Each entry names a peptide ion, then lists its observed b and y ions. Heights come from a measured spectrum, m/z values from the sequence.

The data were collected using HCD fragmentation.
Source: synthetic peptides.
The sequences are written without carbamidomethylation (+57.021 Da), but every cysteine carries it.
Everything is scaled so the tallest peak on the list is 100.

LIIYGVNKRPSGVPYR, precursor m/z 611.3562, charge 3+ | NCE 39
175.119|33.0 = y1+
227.175|43.0 = b2+
340.259|2.0 = b3+
435.235|9.0 = y3+
466.259|2.0 = y8++
530.307|6.0 = y9++
587.328|10.0 = y10++
591.325|3.0 = y5+
636.862|7.0 = y11++
665.373|64.0 = y12++
678.357|2.0 = y6+
746.905|100.0 = y13++
775.410|44.0 = y7+
803.447|98.0 = y14++
859.989|9.0 = y15++
1173.649|2.0 = y10+

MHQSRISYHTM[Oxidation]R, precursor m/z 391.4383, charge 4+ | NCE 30
175.119|34.2 = y1+
212.105|2.6 = y3++
269.107|81.6 = b2+
280.634|13.2 = y4++
320.653|7.9 = b5++
322.154|13.2 = y2+
380.850|10.5 = b9+++
389.529|2.6 = y9+++
414.533|5.3 = b10+++
420.711|26.3 = b7++
423.202|47.4 = y3+
432.216|23.7 = y10+++
462.224|2.6 = y7++
477.902|100.0 = y11+++
502.243|13.2 = b8++
560.261|10.5 = y4+
583.790|23.7 = y9++
647.820|36.8 = y10++
840.414|7.9 = b7+
1003.478|5.3 = b8+

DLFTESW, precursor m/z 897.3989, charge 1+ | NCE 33
205.097|37.0 = y1+
229.118|100.0 = b2+
292.129|70.0 = y2+
376.187|44.0 = b3+
421.172|5.0 = y3+
477.234|22.0 = b4+
522.219|3.0 = y4+
606.277|4.0 = b5+
693.309|2.0 = b6+

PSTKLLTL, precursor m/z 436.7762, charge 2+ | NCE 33
132.102|100.0 = y1+
185.092|22.0 = b2+
233.150|26.0 = y2+
286.140|4.0 = b3+
371.229|25.0 = b7++
414.235|7.0 = b4+
527.319|23.0 = b5+
587.413|6.0 = y5+
640.403|10.0 = b6+
688.460|13.0 = y6+
741.451|22.0 = b7+
775.492|3.0 = y7+

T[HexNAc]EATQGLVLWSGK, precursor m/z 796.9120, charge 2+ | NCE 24
204.134|17.0 = y2+
291.166|63.0 = y3+
477.246|48.0 = y4+
505.214|4.0 = b3+
544.809|5.0 = y10++
580.327|23.0 = y11++
590.330|64.0 = y5+
644.848|6.0 = y12++
689.398|41.0 = y6+
802.482|18.0 = y7+
859.504|100.0 = y8+
987.562|51.0 = y9+
1088.610|58.0 = y10+
1159.647|78.0 = y11+

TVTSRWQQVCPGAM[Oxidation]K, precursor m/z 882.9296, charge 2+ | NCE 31
147.113|11.1 = y1+
201.123|7.4 = b2+
294.148|25.9 = y2+
365.185|7.4 = y3+
422.207|3.7 = y4+
494.254|7.4 = b8++
519.260|77.8 = y5+
543.788|3.7 = b9++
545.304|11.1 = b5+
623.803|7.4 = b10++
679.290|29.6 = y6+
700.841|3.7 = b12++
731.383|7.4 = b6+
736.359|7.4 = b13++
778.359|7.4 = y7+
782.872|7.4 = y13++
859.442|18.5 = b7+
906.417|3.7 = y8+
987.501|18.5 = b8+
1086.569|59.3 = b9+
1246.600|100.0 = b10+
1400.674|11.1 = b12+
1471.711|25.9 = b13+